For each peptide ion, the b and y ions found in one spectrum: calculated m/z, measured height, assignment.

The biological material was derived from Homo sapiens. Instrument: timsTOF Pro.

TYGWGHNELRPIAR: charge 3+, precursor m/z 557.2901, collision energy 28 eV
322.140  39 (b3)
363.243  43 (y6++)
484.785  63 (y8++)
508.219  38 (b4)
553.315  19 (y9++)
581.826  47 (y10++)
674.865  100 (y11++)
703.376  98 (y12++)

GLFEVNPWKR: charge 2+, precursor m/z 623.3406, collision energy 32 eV
303.214  45 (y2)
318.181  33 (b3)
447.224  39 (b4)
489.293  100 (y3)
546.292  19 (b5)
586.346  98 (y4)
660.335  19 (b6)
700.389  84 (y5)
799.457  72 (y6)
928.500  50 (y7)
1075.568  90 (y8)

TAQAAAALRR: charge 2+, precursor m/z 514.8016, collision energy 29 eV
301.151  10 (b3)
443.225  51 (b5)
444.304  32 (y3)
514.262  43 (b6)
515.341  56 (y4)
585.299  26 (b7)
586.378  100 (y5)
657.415  81 (y6)
728.453  10 (y7)
854.484  45 (b9)

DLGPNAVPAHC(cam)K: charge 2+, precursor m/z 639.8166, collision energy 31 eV
307.143  100 (y2)
444.202  56 (y3)
612.292  85 (y5)
711.361  36 (y6)
782.398  68 (y7)
896.441  79 (y8)
993.493  28 (y9)
1050.515  17 (y10)

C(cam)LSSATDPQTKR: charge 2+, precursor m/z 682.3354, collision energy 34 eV
361.154  65 (b3)
629.373  67 (y5)
744.400  67 (y6)
845.448  100 (y7)
916.485  19 (y8)
1003.517  39 (y9)
1090.549  80 (y10)

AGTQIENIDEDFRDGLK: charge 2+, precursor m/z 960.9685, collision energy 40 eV
317.218  54 (y3)
358.172  48 (b4)
432.245  100 (y4)
471.256  50 (b5)
588.346  19 (y5)
600.299  69 (b6)
735.415  50 (y6)
827.426  17 (b8)
850.442  33 (y7)
942.453  19 (b9)
979.484  23 (y8)
1071.495  21 (b10)
1094.511  28 (y9)
1186.522  18 (b11)
1207.595  42 (y10)
1321.638  38 (y11)
1450.681  50 (y12)
1563.765  11 (y13)
1604.719  41 (b14)

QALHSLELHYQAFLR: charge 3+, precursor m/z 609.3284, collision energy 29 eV
399.219  97 (y6++)
435.271  8 (y3)
446.748  9 (b8++)
467.748  37 (y7++)
506.309  36 (y4)
515.277  42 (b9++)
524.290  79 (y8++)
537.278  36 (b5)
588.812  58 (y9++)
634.367  70 (y5)
645.354  20 (y10++)
688.870  100 (y11++)
696.357  69 (b12++)
757.399  37 (y12++)
779.405  8 (b7)
797.430  60 (y6)
892.489  24 (b8)
934.489  28 (y7)
1176.616  19 (y9)
1289.700  28 (y10)